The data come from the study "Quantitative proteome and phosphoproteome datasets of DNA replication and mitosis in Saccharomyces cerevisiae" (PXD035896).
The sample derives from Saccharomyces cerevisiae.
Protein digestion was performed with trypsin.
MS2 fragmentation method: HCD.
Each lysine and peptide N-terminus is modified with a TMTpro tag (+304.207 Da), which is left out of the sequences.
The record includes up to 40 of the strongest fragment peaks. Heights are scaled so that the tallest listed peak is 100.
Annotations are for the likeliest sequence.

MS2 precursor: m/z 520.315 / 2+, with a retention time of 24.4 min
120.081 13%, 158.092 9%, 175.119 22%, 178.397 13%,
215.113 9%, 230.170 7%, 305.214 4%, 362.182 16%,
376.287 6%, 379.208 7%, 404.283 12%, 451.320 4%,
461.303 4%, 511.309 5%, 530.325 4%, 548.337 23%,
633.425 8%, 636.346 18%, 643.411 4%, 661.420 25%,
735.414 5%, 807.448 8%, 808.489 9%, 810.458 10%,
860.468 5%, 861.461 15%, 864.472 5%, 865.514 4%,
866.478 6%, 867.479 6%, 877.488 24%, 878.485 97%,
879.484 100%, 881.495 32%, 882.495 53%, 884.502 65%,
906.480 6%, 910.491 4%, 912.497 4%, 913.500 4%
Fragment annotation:
mz,ion
120.081,immonium F
158.092,y1-NH3
175.119,y1
215.113,y2-NH3
305.214,whole tag
362.182,y3-NH3
376.287,a1
379.208,y3
404.283,b1
461.303,b2
511.309,parent-H2O++
530.325,b3-H2O
548.337,b3
633.425,a4
636.346,y6
643.411,b4-H2O
661.420,b4
808.489,b5
865.514,b6
Putative peptide: VGSIFGR [very high, 99%]
Calculated monoisotopic mass: 1038.6147 Da; Matched intensity: 30%; Bond coverage: 6 of 6; Protein: Suppressor of yeast profilin deletion (SYP1, P25623)